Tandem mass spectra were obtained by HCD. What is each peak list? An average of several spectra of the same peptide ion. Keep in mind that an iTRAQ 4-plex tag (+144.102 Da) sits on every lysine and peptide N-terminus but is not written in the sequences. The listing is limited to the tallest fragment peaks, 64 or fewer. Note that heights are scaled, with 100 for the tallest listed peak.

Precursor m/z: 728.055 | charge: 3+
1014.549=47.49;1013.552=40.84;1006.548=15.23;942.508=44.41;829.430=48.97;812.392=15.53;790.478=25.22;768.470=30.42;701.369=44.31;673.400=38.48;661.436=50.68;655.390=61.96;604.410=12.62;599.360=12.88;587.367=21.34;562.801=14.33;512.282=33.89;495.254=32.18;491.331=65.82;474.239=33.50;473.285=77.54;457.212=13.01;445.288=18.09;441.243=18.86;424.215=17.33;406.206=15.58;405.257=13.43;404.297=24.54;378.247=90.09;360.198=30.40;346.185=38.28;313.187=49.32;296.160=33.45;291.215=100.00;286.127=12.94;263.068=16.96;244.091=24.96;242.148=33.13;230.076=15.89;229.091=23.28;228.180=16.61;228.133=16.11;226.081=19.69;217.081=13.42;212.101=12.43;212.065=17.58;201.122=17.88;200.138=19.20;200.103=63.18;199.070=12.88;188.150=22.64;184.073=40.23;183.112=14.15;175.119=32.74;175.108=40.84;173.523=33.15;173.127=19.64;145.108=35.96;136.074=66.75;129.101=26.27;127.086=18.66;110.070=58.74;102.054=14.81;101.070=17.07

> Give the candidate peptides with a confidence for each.
SQLLSIQDM(+15.99)SEEGLLSK [99%]

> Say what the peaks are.
291.215 y1; 378.247 y2; 491.331 y3; 604.410 y4; 661.436 y5; 790.478 y6; 1006.548 y8; 360.198 b2; 473.285 b3; 673.400 b5; 655.390 b5-H2O; 768.470 b6-H2O; 445.288 a3; 101.070 imm. Q; 102.054 imm. E; 145.108 whole tag

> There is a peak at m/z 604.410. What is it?
m/z 604.410 is identified as y4, representing the last 4 residues (LLSK), charge 1+.